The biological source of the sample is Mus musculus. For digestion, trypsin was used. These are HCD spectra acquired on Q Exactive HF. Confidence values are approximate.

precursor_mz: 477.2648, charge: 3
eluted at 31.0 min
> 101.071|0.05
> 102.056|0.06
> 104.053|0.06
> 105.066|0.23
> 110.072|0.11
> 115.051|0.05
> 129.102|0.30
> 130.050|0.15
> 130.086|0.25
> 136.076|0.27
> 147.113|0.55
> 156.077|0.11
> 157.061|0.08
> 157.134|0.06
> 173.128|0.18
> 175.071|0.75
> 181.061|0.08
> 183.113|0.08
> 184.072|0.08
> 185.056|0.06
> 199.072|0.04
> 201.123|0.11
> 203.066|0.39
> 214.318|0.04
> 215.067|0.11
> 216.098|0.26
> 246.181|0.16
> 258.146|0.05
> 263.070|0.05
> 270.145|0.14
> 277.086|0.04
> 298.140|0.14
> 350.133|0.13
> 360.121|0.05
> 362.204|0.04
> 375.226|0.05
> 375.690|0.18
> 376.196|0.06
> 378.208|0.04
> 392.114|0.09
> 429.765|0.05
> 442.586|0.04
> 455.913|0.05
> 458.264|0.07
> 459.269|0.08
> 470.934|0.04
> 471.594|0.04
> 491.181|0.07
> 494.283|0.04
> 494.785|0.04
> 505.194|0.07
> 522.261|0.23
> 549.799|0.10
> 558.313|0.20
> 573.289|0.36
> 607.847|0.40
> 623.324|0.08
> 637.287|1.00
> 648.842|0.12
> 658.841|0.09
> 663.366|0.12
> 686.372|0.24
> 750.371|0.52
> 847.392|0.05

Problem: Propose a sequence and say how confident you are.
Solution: SQVQEVRQLSQK
ID confidence: 99%

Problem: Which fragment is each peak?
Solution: imm(Q) 101.071 | imm(E) 102.056 | y1-H2O 129.102 | y1-NH3 130.086 | y1 147.113 | b2-NH3 199.072 | b2 216.098 | y2-NH3 258.146 | b3-NH3 298.140 | y3 362.204 | y7^2 429.765 | y4-NH3 458.264 | y8^2 494.283 | y8^2 M+1 494.785 | y9-NH3^2 549.799 | y9^2 558.313 | y10^2 607.847 | y11-NH3^2 663.366
Probably mixed in: DSLDM(+15.99)EVK [z=2] - b2 203.066 | y2 246.181 | y3 375.226 | y4 522.261 | y5 637.287 | y6 750.371